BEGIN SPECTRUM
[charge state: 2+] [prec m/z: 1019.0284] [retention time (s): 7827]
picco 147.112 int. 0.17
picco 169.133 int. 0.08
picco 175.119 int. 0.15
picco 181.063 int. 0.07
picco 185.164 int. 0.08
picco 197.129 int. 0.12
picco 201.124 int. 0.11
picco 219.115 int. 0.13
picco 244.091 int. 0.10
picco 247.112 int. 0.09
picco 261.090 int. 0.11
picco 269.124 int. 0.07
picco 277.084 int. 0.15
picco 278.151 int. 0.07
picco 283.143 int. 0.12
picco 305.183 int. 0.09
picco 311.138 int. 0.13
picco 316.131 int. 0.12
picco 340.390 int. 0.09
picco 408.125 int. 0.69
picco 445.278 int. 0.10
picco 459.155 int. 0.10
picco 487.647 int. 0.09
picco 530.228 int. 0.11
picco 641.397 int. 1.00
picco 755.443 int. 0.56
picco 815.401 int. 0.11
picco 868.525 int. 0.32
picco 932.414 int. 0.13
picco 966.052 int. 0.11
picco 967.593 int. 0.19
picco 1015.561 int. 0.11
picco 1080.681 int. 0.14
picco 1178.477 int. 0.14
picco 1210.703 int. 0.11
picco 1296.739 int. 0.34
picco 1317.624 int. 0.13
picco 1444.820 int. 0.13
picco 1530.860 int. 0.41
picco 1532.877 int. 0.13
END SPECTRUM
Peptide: M[Oxidation]EMVSFSELVLNPVAQVK
Confidence in the match: 65%
Competing matches: MEM[Oxidation]VSFSELVLNPVAQVK, 35%
Protein match: Cytochrome bd-I ubiquinol oxidase subunit 1 (cydA, P0ABJ9) | Species: Escherichia coli
Assignments (first sequence): 147.11 = y_1; 169.13 = internal PV-CO; 197.13 = internal PV; 261.09 = internal EM; 277.08 = b_2; 408.13 = b_3; 445.28 = y_4; 530.23 = b_5-CH4SO; 641.40 = y_6; 755.44 = y_7; 868.53 = y_8; 967.59 = y_9; 1080.68 = y_10; 1296.74 = y_12; 1530.86 = y_14

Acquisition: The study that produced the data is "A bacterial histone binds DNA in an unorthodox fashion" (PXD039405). Proteins were proteolysed with trypsin. Acquired with HCD fragmentation.